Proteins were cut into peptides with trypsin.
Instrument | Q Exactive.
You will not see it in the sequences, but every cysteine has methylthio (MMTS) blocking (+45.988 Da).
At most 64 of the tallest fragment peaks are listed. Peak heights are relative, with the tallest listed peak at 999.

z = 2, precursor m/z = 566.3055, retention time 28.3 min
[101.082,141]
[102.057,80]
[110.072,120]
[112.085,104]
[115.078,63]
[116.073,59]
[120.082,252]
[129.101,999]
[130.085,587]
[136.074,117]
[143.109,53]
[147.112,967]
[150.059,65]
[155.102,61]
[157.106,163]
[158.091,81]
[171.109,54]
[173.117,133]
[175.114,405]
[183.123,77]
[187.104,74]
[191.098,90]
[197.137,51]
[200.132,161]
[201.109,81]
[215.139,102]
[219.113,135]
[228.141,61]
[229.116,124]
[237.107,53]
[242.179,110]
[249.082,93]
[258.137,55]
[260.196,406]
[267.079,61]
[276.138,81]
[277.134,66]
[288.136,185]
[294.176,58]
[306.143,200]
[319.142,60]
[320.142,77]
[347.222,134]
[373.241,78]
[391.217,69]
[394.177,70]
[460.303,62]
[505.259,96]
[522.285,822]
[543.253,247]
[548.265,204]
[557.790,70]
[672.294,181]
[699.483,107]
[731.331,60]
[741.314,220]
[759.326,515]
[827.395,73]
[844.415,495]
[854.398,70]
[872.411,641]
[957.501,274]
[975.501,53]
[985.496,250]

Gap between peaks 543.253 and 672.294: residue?
The gap amounts to 129.041; the matching residue is glutamate (E) at residue mass 129.043.

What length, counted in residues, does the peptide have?
10 residues in total.

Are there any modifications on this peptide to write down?
Modifications to report: none.

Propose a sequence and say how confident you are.
* RPSSDESLLK (near certain)

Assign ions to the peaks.
129.101 (y1-H2O), 130.085 (y1-NH3), 147.112 (y1), 260.196 (y2), 543.253 (b5), 557.790 (precursor-NH3++), 672.294 (b6), 731.331 (a7), 741.314 (b7-H2O), 759.326 (b7), 844.415 (a8), 854.398 (b8-H2O), 872.411 (b8), 957.501 (a9), 975.501 (y9), 985.496 (b9)

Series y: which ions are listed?
y1, y2 and y9.

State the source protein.
Mitochondrial glycoprotein family protein (KY290_017534, A0ABQ7VBT6), residues 61 to 70; the same sequence is also encoded elsewhere (other genes: 1).

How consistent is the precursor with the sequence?
The computed m/z is 566.3039; the error is therefore +2.9 ppm.